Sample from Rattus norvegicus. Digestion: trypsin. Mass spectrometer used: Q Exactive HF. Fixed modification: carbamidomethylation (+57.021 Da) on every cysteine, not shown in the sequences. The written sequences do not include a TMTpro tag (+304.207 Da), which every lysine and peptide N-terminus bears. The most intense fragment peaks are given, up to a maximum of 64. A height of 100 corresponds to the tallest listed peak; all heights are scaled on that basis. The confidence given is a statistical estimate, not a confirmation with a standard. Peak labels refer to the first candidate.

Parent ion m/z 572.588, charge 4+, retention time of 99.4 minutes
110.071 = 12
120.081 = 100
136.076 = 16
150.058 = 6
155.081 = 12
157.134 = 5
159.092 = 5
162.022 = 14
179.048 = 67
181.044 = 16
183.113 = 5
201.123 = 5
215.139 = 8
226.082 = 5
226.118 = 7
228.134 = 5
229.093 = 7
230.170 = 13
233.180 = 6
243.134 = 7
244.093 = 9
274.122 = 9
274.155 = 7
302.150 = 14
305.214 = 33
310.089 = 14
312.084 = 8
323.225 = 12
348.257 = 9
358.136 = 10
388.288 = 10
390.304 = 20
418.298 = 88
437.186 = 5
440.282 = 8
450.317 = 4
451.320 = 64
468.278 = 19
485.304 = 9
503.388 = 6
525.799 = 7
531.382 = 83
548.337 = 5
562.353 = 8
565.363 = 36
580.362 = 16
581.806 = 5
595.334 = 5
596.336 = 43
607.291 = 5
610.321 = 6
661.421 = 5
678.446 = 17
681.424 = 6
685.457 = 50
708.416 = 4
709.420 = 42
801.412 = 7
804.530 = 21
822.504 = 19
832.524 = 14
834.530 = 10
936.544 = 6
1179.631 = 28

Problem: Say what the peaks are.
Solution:
120.08	imm F
136.08	imm Y
305.21	intact tag
358.14	internal-NNE
440.28	a1
451.32	y1
468.28	b1
548.34	y2-17
565.36	y2
596.34	b2
661.42	y3-17
678.45	y3
681.42	a3
709.42	b3
822.50	b4
936.54	b5
1179.63	b7

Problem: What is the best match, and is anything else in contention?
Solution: YQILNNEVFAILNK
Match confidence: secure, 99%

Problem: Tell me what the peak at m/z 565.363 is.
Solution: The peak at m/z 565.363 is assigned to y2, which represents the last 2 residues (NK), charge 1+.

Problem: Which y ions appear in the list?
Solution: y1, y2 and y3.

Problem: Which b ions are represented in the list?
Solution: b1, b2, b3, b4, b5 and b7.